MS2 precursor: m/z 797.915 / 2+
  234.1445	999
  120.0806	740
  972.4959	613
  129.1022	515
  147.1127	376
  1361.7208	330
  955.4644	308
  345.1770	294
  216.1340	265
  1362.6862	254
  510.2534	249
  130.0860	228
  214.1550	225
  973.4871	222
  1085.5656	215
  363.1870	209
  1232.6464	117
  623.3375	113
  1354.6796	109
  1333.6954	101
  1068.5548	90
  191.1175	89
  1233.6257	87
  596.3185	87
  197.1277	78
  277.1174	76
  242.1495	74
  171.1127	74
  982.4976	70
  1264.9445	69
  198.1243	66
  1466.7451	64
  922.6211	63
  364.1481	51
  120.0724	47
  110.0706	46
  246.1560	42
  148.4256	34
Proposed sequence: QLTNRPFDIFESK
Assignment confidence: 99%
PTMs: none; Theoretical neutral mass: 1593.8151 Da; Bonds covered: 8 of 12; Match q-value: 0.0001; Protein match: Small ribosomal subunit protein bS1 (EGM89_06875, A0AB74KRC1); Residues: 360-372
Fragment annotation: y2 234.1445, F immonium 120.0806, b8 972.4959, y1-H2O 129.1022, y1 147.1127, b8-NH3 955.4644, y3-H2O 345.1770, y2-H2O 216.1340, y4 510.2534, y1-NH3 130.0860, a2 214.1550, b9 1085.5656, y3 363.1870, b10 1232.6464, y5 623.3375, b9-NH3 1068.5548, b5-NH3 596.3185, internal-FE 277.1174, b2 242.1495, y8 982.4976, y12 1466.7451, internal-FES 364.1481

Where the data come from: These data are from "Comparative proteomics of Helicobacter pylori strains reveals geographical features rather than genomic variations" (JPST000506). The sample: organism: Helicobacter pylori. Enzyme: trypsin.